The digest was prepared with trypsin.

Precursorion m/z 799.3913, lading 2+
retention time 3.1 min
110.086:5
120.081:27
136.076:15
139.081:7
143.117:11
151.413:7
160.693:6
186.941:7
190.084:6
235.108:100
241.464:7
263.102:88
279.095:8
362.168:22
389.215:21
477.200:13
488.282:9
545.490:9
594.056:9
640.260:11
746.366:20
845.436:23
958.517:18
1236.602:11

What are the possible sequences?
DFVDYIVEEVNQK (prob. 99%)

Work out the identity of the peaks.
120.08	imm. F
136.08	imm. Y
235.11	a2
263.10	b2
279.10	internal DY
362.17	b3
389.22	y3
477.20	b4
488.28	y4
640.26	b5
746.37	y6
845.44	y7
958.52	y8
1236.60	y10